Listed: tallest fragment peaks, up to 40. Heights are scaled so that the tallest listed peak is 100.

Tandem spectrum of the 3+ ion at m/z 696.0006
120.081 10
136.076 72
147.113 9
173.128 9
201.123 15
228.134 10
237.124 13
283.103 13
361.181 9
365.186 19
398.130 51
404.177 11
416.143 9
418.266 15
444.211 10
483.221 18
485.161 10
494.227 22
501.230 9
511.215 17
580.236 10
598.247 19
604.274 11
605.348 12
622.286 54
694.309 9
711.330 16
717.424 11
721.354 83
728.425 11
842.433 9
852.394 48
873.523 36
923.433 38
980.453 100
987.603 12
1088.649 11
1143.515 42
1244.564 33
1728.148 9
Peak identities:
| m/z | ion |
|---|---|
| 147.113 | y1 |
| 365.186 | y3 |
| 494.227 | y4 |
| 622.286 | y5 |
| 721.354 | y6 |
| 361.181 | y6++ |
| 852.394 | y7 |
| 923.433 | y8 |
| 980.453 | y9 |
| 1143.515 | y10 |
| 1244.564 | y11 |
| 416.143 | b4 |
| 842.433 | b8 |
| 604.274 | y5-H2O |
| 283.103 | b3-H2O |
| 398.130 | b4-H2O |
| 511.215 | b5-H2O |
| 598.247 | b6-H2O |
| 711.330 | b7-H2O |
| 173.128 | int IS-CO |
| 201.123 | int IS |
| 228.134 | int VQ |
| 444.211 | int VQES |
| 136.076 | imm Y |
Peptide candidates:
- EGNDISIITYGAMVQESMK	0.99
PTMs: none | Theoretical neutral mass: 2084.9758 Da | Precursor mass error: +2.0 ppm | Explained intensity: 78% | Bond coverage: 11 of 18 | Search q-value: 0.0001 | Precursor neutral mass: 2084.980 Da | Order not shown by the fragments: E1-D4, I5-I8, S17-M18

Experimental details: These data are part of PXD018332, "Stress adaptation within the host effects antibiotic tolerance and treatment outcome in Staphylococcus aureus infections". Origin (species): Staphylococcus aureus. Conditions of this sample: extract: insoluble protein fraction, trypsin digest. Proteolytic enzyme: trypsin. The spectra were recorded on Q Exactive.